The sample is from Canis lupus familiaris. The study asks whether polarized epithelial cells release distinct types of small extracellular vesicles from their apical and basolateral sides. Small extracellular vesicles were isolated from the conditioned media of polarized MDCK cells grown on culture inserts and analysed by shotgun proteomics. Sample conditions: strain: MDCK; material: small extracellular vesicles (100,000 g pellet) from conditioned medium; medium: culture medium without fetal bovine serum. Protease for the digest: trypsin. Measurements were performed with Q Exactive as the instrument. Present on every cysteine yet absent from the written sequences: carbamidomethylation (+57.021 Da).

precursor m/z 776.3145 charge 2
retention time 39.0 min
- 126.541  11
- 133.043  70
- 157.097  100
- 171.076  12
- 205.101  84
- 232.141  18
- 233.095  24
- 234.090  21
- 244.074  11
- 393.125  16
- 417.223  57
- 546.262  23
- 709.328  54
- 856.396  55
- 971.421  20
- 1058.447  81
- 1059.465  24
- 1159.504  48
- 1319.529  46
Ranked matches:
- TMCTSDFYEGQGR, 0.99
Backbone bonds with an ion: 9 of 12
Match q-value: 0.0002
Stretches of unproven order: T1-M2, G10-Q11, G12-R13
Peaks accounted for:
205.101  a2
1058.447  y9
133.043  C(cam) immonium
417.223  y4
856.396  y7
709.328  y6
1159.504  y10
1319.529  y11
233.095  b2
546.262  y5
971.421  y8
232.141  y2
393.125  b3